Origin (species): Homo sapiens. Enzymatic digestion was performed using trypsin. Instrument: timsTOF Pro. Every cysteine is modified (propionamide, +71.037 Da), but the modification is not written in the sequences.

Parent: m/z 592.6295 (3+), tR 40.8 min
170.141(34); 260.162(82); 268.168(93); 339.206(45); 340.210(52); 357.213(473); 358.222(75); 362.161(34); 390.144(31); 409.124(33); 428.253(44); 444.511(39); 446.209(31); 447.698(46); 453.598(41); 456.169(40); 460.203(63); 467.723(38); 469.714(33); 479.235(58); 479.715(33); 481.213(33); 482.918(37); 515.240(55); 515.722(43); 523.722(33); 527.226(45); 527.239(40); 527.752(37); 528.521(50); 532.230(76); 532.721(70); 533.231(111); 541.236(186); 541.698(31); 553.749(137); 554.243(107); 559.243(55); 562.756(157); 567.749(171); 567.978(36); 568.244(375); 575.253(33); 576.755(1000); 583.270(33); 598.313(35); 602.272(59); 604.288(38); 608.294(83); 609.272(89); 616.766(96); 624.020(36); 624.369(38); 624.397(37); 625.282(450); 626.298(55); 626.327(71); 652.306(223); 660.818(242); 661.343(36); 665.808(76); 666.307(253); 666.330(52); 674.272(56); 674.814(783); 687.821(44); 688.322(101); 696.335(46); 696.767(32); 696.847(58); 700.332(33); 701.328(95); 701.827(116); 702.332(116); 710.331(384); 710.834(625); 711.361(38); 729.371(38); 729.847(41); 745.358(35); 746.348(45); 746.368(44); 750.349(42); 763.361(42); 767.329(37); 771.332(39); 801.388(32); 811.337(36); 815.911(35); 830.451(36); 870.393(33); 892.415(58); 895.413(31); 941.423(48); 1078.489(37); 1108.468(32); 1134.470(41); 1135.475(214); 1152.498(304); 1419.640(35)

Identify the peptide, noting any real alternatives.
* QNVHFHCSGAPVAPLQ (high, 99%)

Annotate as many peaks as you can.
b(10)++ = 576.755, b(12)++ = 674.814, b(13)++ iso1 = 710.834, y(3) = 357.213, b(11)++ = 625.282, b(13)++ = 710.331, b(10)-NH3++ = 568.244, b(10) = 1152.498, b(12)-NH3++ = 666.307, b(10)-NH3 = 1135.475, b(9)++ = 541.236, b(10)-H2O++ = 567.749, b(13)-NH3++ iso1 = 702.332, b(13)-NH3++ = 701.827, b(11)-NH3++ = 616.766, b(13)-H2O++ = 701.328, int(APV) = 268.168, b(5)-NH3 = 609.272, b(5)-H2O = 608.294, y(2) = 260.162, b(12)-H2O++ = 665.808, b(9)-H2O++ = 532.230, b(9)-NH3++ = 532.721, b(7)-H2O++ = 460.203, b(4) = 479.235, b(5) = 626.298, b(6)-NH3 = 746.348, y(4) = 428.253, b(14)-NH3++ = 750.349, b(6) = 763.361, b(10)-H2O = 1134.470, y(6) = 624.369, a(5) = 598.313, b(6)-H2O = 745.358, b(13) = 1419.640, int(CSGA) = 390.144